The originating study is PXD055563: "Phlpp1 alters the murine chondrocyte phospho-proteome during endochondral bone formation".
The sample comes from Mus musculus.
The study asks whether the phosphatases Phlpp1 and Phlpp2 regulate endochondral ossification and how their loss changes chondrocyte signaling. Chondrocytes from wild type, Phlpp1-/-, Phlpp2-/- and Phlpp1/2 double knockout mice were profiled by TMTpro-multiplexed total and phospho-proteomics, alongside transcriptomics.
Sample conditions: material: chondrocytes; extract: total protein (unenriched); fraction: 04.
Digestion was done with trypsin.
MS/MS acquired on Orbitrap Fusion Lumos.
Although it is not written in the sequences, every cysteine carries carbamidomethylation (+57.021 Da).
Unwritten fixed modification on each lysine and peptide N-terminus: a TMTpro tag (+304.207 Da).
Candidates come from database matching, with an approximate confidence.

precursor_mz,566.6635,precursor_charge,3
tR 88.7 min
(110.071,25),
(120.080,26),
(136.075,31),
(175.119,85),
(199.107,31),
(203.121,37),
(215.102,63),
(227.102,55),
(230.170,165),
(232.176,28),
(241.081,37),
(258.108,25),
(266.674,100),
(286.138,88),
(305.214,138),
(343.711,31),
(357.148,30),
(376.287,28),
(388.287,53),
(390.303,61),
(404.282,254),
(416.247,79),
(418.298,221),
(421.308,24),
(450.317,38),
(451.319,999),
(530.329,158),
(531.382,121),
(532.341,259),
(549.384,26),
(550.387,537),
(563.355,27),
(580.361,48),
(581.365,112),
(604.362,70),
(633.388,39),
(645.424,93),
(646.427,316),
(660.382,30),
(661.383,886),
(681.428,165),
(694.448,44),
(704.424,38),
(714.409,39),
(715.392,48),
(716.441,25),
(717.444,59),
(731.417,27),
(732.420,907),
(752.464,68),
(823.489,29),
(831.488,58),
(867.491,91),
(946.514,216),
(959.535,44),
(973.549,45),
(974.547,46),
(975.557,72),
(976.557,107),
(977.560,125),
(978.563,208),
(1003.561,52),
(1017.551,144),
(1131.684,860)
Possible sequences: {"VQEAVDAMVK": 0.99}
Mods: only the fixed ones; Explained intensity: 57%; Bond coverage: 9 of 9; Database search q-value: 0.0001; Organism: Mus musculus; Observed mass: 1696.969 Da; Order not shown by the fragments: none
Ion assignments:
y1 451.32
b4 732.42
b3 661.38
y2 550.39
b2 532.34
b1 404.28
b6 946.51
y3 681.43
b7 1017.55
intact tag 305.21
y5 867.49
int AVD 286.14
y4 752.46
int VD 215.10
b5 831.49
b4-NH3 715.39
a3 633.39
b4-H2O 714.41
a4 704.42
a1 376.29
int QE 258.11